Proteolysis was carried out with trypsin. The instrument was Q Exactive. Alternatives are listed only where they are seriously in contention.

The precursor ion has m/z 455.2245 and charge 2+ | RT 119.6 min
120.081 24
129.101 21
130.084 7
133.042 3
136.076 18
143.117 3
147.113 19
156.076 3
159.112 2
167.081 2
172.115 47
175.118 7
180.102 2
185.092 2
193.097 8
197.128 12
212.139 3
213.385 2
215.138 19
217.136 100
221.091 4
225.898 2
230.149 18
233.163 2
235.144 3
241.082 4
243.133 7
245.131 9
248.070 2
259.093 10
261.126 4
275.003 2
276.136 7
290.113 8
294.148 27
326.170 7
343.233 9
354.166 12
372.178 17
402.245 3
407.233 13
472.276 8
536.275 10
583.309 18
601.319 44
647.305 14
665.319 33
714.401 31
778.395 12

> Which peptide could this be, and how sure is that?
MLEEIM(+15.99)K
Estimated confidence: 0.99

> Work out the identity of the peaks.
147.113 [y1] | 294.148 [y2] | 407.233 [y3] | 536.275 [y4] | 665.319 [y5] | 778.395 [y6] | 245.131 [b2] | 129.101 [y1-H2O] | 130.084 [y1-NH3] | 230.149 [y2-CH4SO] | 276.136 [y2-H2O] | 343.233 [y3-CH4SO] | 472.276 [y4-CH4SO] | 601.319 [y5-CH4SO] | 647.305 [y5-H2O] | 714.401 [y6-CH4SO] | 217.136 [a2] | 354.166 [int LEE-H2O] | 372.178 [int LEE]

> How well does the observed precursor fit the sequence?
Calc. m/z 455.2246, error -0.3 ppm.

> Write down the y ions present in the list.
y1, y2, y3, y4, y5 and y6.

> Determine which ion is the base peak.
The ion a2 gives the peak at m/z 217.136; it corresponds to the first 2 residues (ML), charge 1+, minus CO.

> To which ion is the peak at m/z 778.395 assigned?
m/z 778.395 is assigned as y6, that is, the last 6 residues (LEEIMK), charge 1+.